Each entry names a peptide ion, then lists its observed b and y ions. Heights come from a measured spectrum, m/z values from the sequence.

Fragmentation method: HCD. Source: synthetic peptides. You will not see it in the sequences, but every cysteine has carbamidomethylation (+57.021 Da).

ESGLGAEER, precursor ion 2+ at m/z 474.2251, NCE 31
[561.263, 100] [y5]
[731.368, 20] [y7]
[504.241, 15] [y4]
[304.162, 13] [y2]
[433.204, 11] [y3]
[175.119, 7] [y1]
[674.347, 7] [y6]
[274.103, 5] [b3]
[818.400, 5] [y8]
[217.082, 3] [b2]
[337.677, 2] [y6(2+)]
[366.188, 1] [y7(2+)]
[281.135, 1] [y5(2+)]
[409.704, 1] [y8(2+)]
[252.624, 1] [y4(2+)]
[515.246, 1] [b6]
[444.209, 1] [b5]

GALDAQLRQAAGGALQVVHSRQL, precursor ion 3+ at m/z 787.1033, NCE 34
[640.353, 100] [y5]
[739.421, 100] [y6]
[838.489, 83] [y7]
[966.548, 81] [y8]
[503.294, 53] [y4]
[1059.580, 44] [y20(2+)]
[1280.671, 41] [b14]
[242.150, 36] [b3]
[640.839, 32] [b14(2+)]
[605.320, 31] [b13(2+)]
[320.680, 29] [y5(2+)]
[1002.066, 27] [y19(2+)]
[1393.755, 24] [b15]
[370.214, 22] [y6(2+)]
[1152.612, 20] [b12]
[902.519, 17] [y17(2+)]
[1079.632, 16] [y9]
[668.378, 15] [y13(2+)]
[132.102, 15] [y1]
[1024.553, 15] [b10]
[540.320, 14] [y9(2+)]
[1095.591, 14] [b11]
[825.458, 14] [b8]
[129.066, 14] [b2]
[357.177, 13] [b4]
[1116.122, 13] [y21(2+)]
[483.778, 12] [y8(2+)]
[697.381, 12] [b15(2+)]
[548.299, 12] [b11(2+)]
[1264.712, 11] [y12]
[512.780, 11] [b10(2+)]
[416.262, 11] [y3]
[1209.633, 10] [b13]
[845.977, 10] [y16(2+)]
[576.810, 10] [b12(2+)]
[761.410, 9] [b16(2+)]
[1050.575, 9] [b21(2+)]
[428.214, 8] [b5]
[669.357, 7] [b7]
[419.748, 7] [y7(2+)]
[1521.813, 7] [b16]
[1335.749, 6] [y13]
[477.262, 5] [b9(2+)]
[632.860, 5] [y12(2+)]

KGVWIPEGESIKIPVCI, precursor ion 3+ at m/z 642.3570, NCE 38
[584.355, 100] [b5]
[292.133, 78] [y2]
[132.102, 47] [y1]
[471.271, 28] [b4]
[285.192, 23] [b3]
[719.409, 22] [b13(2+)]
[488.254, 22] [y4]
[1196.631, 18] [b11]
[1083.547, 13] [b10]
[810.451, 9] [b7]
[867.472, 9] [b8]
[996.515, 8] [b9]
[729.433, 5] [y6]
[601.338, 4] [y5]
[186.124, 3] [b2]
[1324.726, 3] [b12]
[542.277, 3] [b10(2+)]
[767.935, 3] [b14(2+)]
[681.408, 3] [b6]
[929.549, 2] [y8]
[391.201, 2] [y3]